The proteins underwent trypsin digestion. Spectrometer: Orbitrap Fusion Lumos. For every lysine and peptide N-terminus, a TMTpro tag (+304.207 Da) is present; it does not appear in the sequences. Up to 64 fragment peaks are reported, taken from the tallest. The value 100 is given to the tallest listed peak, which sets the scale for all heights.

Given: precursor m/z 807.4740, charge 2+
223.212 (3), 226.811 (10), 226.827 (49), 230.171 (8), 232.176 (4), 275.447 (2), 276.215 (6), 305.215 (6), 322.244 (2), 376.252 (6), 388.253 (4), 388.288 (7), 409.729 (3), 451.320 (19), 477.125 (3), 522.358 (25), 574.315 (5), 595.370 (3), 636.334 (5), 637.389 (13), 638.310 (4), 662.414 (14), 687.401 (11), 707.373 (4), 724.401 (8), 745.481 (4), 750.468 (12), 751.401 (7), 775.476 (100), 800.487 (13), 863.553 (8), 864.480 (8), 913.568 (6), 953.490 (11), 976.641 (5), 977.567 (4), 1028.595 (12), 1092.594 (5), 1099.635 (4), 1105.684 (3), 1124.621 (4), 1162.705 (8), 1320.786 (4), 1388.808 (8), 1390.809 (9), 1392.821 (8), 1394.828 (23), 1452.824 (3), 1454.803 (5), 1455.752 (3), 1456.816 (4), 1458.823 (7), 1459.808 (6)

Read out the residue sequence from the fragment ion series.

With a charge of 2+, the precursor at m/z 807.4740 amounts to 1612.933 Da as a neutral molecule.

y series (read from the C-terminus; start 19.018, water plus a proton):
y1 451.320: +432.302 = K(+304.21)
y2 522.358: +71.038 = A
y3 637.389: +115.031 = D
y4 750.468: +113.079 = L/I
y5 863.553: +113.085 = L/I
y6 976.641: +113.088 = L/I
y7 1105.684: +129.043 = E
y8 1162.705: +57.021 = G
Delta (MH+ - last y): 451.24 = M(+15.99) with the terminal +304.21

Here is the b series, read from the N-terminus and starting from a proton (1.007):
b? 638.310: +637.303 = a gap that could be M(+15.99) + W, after taking off the terminal +304.21
b? 751.401: +113.091 = L/I
b? 864.480: +113.079 = L/I
b? 977.567: +113.087 = L/I
b? 1092.594: +115.027 = D
From: last b ion; to: whole peptide (MH+ - H2O); difference: 503.34 = a gap that could be A + K(+304.21)

M(+15.99)GEIIIDAK matches; calculated mass 1612.936 Da. Caveat: nothing in these steps tells L from I.

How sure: 99%
Explained peaks: 305.22 (whole tag); 451.32 (y1); 522.36 (y2); 574.32 (b3-CH4SO); 637.39 (y3); 638.31 (b3); 687.40 (b4-CH4SO); 750.47 (y4); 751.40 (b4); 775.48 (precursor-CH4SO^2+); 800.49 (b5-CH4SO); 863.55 (y5); 864.48 (b5); 913.57 (b6-CH4SO); 976.64 (y6); 977.57 (b6); 1028.60 (b7-CH4SO); 1092.59 (b7); 1099.64 (b8-CH4SO); 1105.68 (y7); 1162.71 (y8)